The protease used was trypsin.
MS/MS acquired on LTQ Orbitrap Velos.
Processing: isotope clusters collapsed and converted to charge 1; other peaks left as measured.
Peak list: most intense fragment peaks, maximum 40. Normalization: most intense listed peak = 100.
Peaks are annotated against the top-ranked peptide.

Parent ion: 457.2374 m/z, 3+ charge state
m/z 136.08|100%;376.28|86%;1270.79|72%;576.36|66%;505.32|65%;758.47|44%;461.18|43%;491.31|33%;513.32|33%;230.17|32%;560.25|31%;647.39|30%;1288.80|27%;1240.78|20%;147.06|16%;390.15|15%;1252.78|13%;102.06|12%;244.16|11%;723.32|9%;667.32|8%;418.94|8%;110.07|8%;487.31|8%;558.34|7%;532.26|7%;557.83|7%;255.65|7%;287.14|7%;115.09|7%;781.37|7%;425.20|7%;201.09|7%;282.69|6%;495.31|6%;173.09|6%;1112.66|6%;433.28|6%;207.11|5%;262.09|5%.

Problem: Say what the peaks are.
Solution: 376.28 is y1 | 505.32 is y2 | 576.36 is y3 | 647.39 is y4 | 262.09 is b2 | 390.15 is b3 | 461.18 is b4 | 560.25 is b5 | 723.32 is b6 | 487.31 is y2-H2O | 244.16 is y2-H2O^2 | 558.34 is y3-H2O | 147.06 is a1 | 173.09 is int. AE-CO | 201.09 is int. AE | 287.14 is int. SQA | 102.06 is imm(E) | 136.08 is imm(Y) | 230.17 is cleaved tag

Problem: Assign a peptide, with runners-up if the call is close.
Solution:
1. C[+71.0371]SQAVYAAEK[+229.1629] (99%)

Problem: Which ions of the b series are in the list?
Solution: b2, b3, b4, b5 and b6.

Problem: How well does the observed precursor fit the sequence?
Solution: -0.5 ppm, based on a calculated m/z of 457.2376.